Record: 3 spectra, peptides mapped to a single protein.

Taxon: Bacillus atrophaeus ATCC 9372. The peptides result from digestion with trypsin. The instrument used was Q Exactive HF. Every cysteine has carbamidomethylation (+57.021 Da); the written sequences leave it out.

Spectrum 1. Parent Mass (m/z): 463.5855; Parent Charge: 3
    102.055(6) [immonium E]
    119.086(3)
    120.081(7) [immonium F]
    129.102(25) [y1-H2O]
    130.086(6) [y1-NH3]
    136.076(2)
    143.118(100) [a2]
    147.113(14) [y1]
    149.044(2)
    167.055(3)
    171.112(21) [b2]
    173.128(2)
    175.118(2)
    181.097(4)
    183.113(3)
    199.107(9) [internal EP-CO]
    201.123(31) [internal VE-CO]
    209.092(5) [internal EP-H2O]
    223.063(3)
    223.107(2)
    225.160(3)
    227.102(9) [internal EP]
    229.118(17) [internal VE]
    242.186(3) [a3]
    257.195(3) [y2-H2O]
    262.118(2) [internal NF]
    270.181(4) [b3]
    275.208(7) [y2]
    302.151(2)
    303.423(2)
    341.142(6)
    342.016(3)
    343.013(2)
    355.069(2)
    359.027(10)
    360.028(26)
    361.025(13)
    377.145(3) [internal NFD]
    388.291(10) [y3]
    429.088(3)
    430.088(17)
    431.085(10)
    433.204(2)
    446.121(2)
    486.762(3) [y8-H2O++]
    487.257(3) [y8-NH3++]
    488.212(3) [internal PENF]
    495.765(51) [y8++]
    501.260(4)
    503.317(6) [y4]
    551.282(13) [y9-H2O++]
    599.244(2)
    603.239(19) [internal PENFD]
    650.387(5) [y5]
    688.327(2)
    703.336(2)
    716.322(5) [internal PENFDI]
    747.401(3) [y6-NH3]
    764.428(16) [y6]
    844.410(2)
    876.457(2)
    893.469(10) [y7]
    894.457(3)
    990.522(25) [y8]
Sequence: GIVEPENFDIKK
Probability correct: 99%
Other contenders: none

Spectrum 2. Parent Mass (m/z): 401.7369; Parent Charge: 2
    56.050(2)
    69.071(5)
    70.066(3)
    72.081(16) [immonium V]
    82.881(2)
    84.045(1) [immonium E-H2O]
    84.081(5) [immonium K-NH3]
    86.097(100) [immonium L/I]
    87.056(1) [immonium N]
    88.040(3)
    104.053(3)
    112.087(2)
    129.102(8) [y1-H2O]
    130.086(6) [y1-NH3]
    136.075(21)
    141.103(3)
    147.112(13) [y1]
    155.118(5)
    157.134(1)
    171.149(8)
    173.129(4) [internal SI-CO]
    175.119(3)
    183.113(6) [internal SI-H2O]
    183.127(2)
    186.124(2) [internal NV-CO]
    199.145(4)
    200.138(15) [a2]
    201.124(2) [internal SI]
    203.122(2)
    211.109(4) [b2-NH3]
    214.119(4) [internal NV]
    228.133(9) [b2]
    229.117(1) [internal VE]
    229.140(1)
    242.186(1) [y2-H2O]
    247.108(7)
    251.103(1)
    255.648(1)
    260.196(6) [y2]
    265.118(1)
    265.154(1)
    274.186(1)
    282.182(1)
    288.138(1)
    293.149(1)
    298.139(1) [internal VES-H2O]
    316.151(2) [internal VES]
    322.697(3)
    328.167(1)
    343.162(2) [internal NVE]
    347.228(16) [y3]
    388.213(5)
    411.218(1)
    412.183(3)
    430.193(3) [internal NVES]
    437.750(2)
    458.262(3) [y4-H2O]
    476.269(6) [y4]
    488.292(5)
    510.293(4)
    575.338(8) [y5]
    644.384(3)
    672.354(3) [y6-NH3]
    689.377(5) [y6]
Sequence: INVESIK
Probability correct: 99%
Other contenders: none

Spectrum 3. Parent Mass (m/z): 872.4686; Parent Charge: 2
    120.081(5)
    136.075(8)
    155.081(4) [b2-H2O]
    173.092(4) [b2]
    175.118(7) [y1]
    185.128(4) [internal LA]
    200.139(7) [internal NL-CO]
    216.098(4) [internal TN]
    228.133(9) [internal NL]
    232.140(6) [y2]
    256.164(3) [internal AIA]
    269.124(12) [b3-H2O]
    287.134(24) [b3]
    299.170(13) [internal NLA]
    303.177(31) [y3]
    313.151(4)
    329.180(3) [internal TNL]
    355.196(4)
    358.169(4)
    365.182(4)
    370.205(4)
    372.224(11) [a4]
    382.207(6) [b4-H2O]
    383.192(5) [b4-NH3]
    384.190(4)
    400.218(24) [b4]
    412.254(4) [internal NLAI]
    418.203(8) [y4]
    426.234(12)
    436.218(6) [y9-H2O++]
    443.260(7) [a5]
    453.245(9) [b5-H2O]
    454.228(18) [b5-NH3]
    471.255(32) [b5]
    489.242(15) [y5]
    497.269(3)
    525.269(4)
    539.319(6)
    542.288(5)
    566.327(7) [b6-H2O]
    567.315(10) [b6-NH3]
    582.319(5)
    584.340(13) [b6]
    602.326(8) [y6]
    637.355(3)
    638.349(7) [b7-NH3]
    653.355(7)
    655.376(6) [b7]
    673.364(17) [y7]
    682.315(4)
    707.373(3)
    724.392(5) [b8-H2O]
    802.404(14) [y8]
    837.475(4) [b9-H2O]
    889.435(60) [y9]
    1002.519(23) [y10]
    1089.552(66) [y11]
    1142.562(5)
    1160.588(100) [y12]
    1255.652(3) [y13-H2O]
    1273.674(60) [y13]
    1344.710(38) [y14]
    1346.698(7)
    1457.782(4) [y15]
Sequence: ATNLAIASISEAIADAGR
Probability correct: 99%
Other contenders: none

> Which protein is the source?
Beta-ketoacyl synthase (BATR1942_00930, A0ABM9SYB9).

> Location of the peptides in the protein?
INVESIK (14-20), GIVEPENFDIKK (27-38), ATNLAIASISEAIADAGR (51-68).

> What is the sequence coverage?
37/313 residues (12%).